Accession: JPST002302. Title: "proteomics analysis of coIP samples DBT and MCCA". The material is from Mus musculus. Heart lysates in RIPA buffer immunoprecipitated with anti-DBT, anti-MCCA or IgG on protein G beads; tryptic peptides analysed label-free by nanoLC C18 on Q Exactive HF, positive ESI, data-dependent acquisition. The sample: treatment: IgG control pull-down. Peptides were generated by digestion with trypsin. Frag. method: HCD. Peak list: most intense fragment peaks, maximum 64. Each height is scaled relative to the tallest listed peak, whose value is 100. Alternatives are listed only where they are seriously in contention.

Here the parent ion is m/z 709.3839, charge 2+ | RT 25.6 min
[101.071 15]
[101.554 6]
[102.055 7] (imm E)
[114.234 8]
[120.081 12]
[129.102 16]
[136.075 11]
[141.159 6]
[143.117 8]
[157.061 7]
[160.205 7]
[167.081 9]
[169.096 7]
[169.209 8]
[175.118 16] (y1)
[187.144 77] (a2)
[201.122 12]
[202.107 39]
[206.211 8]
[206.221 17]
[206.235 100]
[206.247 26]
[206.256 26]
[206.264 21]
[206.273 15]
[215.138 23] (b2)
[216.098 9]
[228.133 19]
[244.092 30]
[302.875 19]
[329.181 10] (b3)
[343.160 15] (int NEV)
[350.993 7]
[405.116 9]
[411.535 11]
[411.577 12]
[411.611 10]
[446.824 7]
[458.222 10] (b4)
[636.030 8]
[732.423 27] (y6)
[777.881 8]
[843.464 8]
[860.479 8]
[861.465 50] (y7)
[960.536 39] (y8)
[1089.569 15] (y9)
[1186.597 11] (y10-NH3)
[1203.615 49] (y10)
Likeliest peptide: TINEVETQ[Deamidated]ILTR (very likely, 90%)
Molecular formula: C60H104N16O23 | Precursor mass error: +5.1 ppm | Intensity explained: 39% | Bond coverage: 6 of 11 | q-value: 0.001 | Protein: Alpha-actinin-2 (Actn2, Q9JI91) | Order not shown by the fragments: T1-I2, T7-T11